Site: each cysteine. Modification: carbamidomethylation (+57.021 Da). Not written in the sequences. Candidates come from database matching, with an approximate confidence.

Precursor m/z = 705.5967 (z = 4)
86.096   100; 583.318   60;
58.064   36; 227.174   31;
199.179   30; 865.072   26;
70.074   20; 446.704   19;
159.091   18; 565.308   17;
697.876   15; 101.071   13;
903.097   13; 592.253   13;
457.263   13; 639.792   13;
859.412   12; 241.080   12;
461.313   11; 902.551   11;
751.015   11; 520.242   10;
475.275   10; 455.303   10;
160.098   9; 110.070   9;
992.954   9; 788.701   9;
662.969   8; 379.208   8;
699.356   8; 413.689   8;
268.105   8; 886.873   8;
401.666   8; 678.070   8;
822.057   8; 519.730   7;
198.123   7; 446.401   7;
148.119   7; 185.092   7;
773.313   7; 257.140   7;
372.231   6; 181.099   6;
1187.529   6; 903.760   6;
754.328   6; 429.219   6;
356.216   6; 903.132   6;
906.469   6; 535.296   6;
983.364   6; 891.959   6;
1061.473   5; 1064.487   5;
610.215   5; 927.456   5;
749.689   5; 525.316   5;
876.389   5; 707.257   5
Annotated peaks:
mz,ion
754.328,y(6)
519.730,y(8)^2
773.313,y(12)^2
886.873,y(14)^2
992.954,y(16)^2
1061.473,y(17)^2
822.057,y(20)^3
865.072,y(21)^3
227.174,b(2)
356.216,b(3)
457.263,b(4)
199.179,a(2)
379.208,internal LQH
86.096,Imm-L/I
101.071,Imm-Q
110.070,Imm-H
Candidates: {"IIETLQHIVLNNQQDFHDDVSYR plus a sodium ion in place of a proton (+21.982 Da), site not determined": 0.40}
Measured neutral mass: 2818.358 Da

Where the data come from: The proteins underwent trypsin digestion. MS2 fragmentation method: CID.